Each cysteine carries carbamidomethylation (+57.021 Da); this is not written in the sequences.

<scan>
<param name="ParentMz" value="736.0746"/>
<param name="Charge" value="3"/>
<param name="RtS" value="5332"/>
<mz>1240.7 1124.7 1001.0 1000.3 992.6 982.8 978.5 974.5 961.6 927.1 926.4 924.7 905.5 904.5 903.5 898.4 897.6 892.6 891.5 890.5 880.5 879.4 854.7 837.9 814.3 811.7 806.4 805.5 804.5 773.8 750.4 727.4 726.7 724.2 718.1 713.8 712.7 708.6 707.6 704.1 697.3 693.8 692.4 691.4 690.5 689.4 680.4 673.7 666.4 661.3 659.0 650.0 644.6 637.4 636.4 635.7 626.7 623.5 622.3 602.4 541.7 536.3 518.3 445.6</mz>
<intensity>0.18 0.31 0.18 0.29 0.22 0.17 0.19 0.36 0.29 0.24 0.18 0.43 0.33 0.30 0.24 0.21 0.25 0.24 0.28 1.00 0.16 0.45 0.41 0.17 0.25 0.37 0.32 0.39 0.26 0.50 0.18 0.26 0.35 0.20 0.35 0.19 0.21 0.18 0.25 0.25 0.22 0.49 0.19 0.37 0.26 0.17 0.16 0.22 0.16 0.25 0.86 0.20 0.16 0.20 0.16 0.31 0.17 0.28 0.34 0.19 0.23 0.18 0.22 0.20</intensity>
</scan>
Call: GKEVQKDIAIYAPLTGEFVK (probable)
Elemental formula: C102H164N24O30
Explained intensity: 19%
Measured neutral mass: 2205.202 Da
Stretches of unproven order: G1-I10, T15-K20
Fragment ions: 541.7 [b10^2], 659.0 [b12^2], 680.4 [y6], 707.6 [b13^2], 890.5 [y8], 891.5 [y8+i], 961.6 [y9], 1124.7 [y10]

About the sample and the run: Sample organism: Staphylococcus aureus subsp. aureus str. Newman. Proteolysis was carried out with trypsin. The method of fragmentation was CID. Fragment tolerance: 0.5 m/z.